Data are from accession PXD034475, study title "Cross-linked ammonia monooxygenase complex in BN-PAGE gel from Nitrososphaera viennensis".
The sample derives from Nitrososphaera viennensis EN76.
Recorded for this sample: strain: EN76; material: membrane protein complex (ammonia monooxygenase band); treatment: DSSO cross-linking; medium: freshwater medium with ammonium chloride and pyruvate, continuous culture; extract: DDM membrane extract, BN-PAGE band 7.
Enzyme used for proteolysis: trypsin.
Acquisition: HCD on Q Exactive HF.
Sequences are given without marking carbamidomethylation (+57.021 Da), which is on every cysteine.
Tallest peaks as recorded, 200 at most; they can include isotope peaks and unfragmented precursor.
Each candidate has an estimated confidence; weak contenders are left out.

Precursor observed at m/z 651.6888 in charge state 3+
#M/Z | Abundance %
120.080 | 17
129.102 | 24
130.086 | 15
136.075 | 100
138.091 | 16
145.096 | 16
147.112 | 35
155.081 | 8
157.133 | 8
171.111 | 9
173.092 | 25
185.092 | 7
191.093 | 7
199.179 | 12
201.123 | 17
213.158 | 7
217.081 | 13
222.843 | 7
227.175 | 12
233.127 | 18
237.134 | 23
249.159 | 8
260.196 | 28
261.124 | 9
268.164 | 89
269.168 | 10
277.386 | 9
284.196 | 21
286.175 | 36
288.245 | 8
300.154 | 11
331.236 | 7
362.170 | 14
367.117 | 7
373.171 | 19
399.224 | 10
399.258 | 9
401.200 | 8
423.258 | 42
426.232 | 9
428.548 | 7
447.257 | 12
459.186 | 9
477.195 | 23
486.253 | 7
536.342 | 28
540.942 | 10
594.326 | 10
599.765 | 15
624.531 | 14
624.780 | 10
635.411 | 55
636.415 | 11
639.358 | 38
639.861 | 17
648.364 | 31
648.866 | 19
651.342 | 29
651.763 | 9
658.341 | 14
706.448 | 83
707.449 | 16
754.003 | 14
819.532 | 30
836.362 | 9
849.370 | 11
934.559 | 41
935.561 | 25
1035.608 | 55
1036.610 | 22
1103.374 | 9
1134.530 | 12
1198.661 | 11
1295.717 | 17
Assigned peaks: 147.112 is y1, 260.196 is y2, 423.258 is y3, 536.342 is y4, 635.411 is y5, 706.448 is y6, 819.532 is y7, 934.559 is y8, 1035.608 is y9, 1198.661 is y10, 1295.717 is y11, 648.364 is y11++, 594.326 is y16+++, 173.092 is b2, 286.175 is b3, 399.258 is b4, 658.341 is b7, 1134.530 is b11, 129.102 is y1-H2O, 130.086 is y1-NH3, 639.358 is y11-H2O++, 155.081 is b2-H2O, 268.164 is b3-H2O, 145.096 is a2, 171.111 is internal-LG, 199.179 is internal-IL-CO, 213.158 is internal-VL, 217.081 is internal-TD, 227.175 is internal-IL, 233.127 is internal-PY-CO, 261.124 is internal-PY, 284.196 is internal-ILG, 300.154 is internal-DLA, 362.170 is internal-PYT, 373.171 is internal-LGSD, 399.224 is internal-DLAV, 401.200 is internal-TDLA, 447.257 is internal-AVLY, 477.195 is internal-DPYT, 136.075 is Imm-Y, 269.168 is b3-H2O M+1, 636.415 is y5 M+1, 639.861 is y11-H2O++ M+1, 648.866 is y11++ M+1, 707.449 is y6 M+1, 935.561 is y8 M+1, 1036.610 is y9 M+1
Proposed peptide: ATILGSDPYTDLAVLYIK
Posterior probability: 0.99
PTMs: none; Formula: C91H145N19O28; Calculated mass: 1952.0506 Da; Intensity explained: 79%; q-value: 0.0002; Precursor neutral mass: 1952.045 Da